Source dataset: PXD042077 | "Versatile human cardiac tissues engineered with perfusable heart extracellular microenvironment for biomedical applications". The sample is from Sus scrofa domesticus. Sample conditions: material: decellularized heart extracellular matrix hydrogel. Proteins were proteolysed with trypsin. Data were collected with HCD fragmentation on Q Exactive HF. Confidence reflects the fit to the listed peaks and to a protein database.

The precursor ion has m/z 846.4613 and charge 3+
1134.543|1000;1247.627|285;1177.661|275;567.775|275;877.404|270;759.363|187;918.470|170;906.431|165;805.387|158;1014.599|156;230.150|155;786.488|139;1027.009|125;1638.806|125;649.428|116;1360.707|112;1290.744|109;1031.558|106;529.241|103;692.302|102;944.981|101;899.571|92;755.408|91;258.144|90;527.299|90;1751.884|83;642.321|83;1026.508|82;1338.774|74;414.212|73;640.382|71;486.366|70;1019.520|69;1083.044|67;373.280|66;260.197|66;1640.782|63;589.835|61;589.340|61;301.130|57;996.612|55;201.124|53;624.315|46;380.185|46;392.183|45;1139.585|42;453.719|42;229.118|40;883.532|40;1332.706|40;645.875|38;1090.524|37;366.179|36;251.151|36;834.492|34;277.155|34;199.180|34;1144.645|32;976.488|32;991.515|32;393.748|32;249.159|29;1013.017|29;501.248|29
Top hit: [Carbamidomethyl]-TVTREDFLDILYDIHYILIK (0.25) or TVTRE[Carbamidomethyl]DFLDILYDIHYILIK (0.10) or TVTRED[Carbamidomethyl]FLDILYDIHYILIK (0.05)
Neutral mass: 2536.362 Da
Interpreted peaks (first sequence):
260.197  y2
373.280  y3
486.366  y4
649.428  y5
786.488  y6
393.748  y6(2+)
899.571  y7
1014.599  y8
1177.661  y9
589.340  y9(2+)
1290.744  y10
645.875  y10(2+)
258.144  b2
759.363  b6
380.185  b6(2+)
906.431  b7
453.719  b7(2+)
1019.520  b8
1134.543  b9
567.775  b9(2+)
1247.627  b10
624.315  b10(2+)
1360.707  b11
1638.806  b13
1751.884  b14
944.981  b15(2+)
1026.508  b16(2+)
1083.044  b17(2+)
1139.585  b18(2+)
230.150  a2
991.515  a8
201.124  int(VT)
229.118  int(LD)
249.159  int(LY-CO)
251.151  int(IH)
277.155  int(LY)
301.130  int(HY)
366.179  int(DIH)
392.183  int(LYD)
414.212  int(IHY)
527.299  int(IHYI)
529.241  int(YDIH)
1027.009  b16(2+) isotope